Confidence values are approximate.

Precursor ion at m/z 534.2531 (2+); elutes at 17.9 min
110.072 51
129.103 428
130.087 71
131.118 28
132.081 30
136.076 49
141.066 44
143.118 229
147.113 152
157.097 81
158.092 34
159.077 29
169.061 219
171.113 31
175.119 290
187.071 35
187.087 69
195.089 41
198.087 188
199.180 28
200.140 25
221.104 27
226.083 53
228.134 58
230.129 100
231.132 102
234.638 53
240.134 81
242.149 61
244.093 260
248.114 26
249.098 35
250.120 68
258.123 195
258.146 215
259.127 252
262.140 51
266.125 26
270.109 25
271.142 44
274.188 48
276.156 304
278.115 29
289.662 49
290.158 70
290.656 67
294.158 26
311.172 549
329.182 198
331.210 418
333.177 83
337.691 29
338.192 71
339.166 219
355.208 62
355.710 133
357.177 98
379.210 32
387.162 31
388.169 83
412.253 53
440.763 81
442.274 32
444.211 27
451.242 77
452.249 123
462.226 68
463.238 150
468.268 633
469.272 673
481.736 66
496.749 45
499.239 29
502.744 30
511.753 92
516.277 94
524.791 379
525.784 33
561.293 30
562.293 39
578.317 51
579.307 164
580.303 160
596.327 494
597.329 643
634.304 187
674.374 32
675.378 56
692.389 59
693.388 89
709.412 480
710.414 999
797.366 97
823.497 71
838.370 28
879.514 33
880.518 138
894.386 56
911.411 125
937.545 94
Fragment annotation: 147.113 = y1; 262.140 = y2; 333.177 = y3; 634.304 = y6; 797.366 = y7; 911.411 = y8; 157.097 = b2; 271.142 = b3; 130.087 = y1-NH3; 444.211 = y4-H2O; 894.386 = y8-NH3; 129.103 = a2; 136.076 = imm(Y)
Best candidate: GVNYTAEADK (90%)
Modifications: none | Precursor mass error: -1.4 ppm | Matched intensity: 11% | Backbone bonds with an ion: 6 of 9 | Termini: one end was not made by the enzyme

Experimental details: The sample was obtained from Moorella thermoacetica ATCC 39073. Experimental condition: strain: ATCC 39073. Proteolysis: trypsin. Note that the data were acquired on Orbitrap Fusion Lumos with HCD fragmentation.